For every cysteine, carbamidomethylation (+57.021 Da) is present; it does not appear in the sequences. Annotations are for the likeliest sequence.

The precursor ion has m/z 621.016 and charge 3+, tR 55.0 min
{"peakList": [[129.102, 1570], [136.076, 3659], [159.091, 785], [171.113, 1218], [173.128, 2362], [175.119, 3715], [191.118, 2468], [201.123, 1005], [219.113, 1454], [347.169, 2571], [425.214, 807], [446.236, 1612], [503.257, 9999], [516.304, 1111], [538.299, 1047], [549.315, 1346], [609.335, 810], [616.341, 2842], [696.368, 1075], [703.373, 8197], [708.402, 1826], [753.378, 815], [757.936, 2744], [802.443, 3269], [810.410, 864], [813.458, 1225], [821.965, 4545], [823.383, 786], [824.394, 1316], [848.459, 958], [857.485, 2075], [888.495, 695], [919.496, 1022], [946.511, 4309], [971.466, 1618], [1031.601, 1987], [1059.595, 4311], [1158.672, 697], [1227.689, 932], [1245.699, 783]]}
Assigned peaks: 175.12 = y1, 503.26 = y5, 616.34 = y6, 703.37 = y7, 821.97 = y16^2, 857.49 = y17^2, 219.11 = b2, 347.17 = b3, 446.24 = b4, 946.51 = b9, 1059.60 = b10, 1158.67 = b11, 1245.70 = b12, 708.40 = b14^2, 757.94 = b15^2, 813.46 = y16-NH3^2, 1227.69 = b12-H2O, 191.12 = a2, 1031.60 = a10, 171.11 = int GI, 173.13 = int SL-CO, 201.12 = int SL
Best match: FAQVIRSSGIVSLGVGDR, probability 99%
Modified residues: none
Matched intensity: 73%
Backbone bonds with an ion: 12 of 17
Observed mass: 1860.026 Da
Order not fixed by the main ion series: I5-G9, G16-D17

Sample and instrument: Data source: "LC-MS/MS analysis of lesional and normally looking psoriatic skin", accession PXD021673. The sample was taken from Homo sapiens. Conditions of this sample: material: healthy skin; clinical group: healthy volunteer. The digesting enzyme was trypsin. Data were collected with HCD fragmentation on Q Exactive.